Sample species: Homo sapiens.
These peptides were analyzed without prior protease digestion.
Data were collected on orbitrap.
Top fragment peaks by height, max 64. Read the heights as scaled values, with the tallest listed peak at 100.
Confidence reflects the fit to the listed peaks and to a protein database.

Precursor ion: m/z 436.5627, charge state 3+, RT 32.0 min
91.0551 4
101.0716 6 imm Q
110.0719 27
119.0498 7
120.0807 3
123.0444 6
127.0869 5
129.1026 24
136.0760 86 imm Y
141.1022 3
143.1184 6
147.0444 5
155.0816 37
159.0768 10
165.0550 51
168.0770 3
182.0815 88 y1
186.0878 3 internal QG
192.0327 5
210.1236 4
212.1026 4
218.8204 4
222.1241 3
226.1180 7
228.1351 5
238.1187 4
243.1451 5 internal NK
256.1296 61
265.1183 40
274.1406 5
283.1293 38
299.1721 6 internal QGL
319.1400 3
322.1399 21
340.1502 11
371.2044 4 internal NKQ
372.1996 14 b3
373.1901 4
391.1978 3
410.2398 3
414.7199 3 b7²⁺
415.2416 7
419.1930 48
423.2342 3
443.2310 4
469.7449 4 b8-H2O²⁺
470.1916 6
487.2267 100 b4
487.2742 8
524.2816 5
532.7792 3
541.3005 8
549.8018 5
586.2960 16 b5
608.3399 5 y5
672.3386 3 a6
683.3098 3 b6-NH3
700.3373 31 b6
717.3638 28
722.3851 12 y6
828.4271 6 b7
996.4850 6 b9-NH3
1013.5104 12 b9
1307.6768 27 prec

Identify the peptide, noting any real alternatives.
1) RSQDVNKQGLY (very strong, 99%)

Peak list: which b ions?
b3, b4, b5, b6, b7 and b9.

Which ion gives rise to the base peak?
Peak at m/z 487.2267, assigned b4: the first 4 residues (RSQD), charge 1+.

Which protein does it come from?
Kinetochore protein NDC80 homolog (NDC80, O14777), residues 20 to 30.